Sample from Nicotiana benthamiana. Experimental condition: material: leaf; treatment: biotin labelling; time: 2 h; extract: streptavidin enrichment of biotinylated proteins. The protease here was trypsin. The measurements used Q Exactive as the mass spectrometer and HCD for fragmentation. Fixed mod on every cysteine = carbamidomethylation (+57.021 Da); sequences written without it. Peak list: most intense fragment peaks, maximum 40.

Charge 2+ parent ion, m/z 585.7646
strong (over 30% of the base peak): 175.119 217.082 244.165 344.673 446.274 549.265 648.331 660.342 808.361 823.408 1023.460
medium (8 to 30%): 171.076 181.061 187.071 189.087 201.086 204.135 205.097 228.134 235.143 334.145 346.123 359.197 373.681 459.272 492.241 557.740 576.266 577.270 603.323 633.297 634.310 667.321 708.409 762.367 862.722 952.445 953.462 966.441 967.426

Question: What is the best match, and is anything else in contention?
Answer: {"FGGTCVGTSER": "near certain, 99%"}

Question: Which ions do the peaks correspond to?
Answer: 175.12 = y1 | 205.10 = b2 | 492.24 = y4 | 549.27 = y5 | 648.33 = y6 | 808.36 = y7 | 966.44 = y9 | 1023.46 = y10

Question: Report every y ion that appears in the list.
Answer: y1, y4, y5, y6, y7, y9 and y10.

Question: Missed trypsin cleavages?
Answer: Missed cleavages: none.

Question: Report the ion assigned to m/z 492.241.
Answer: m/z 492.241 corresponds to y4, i.e. the last 4 residues (TSER), charge 1+.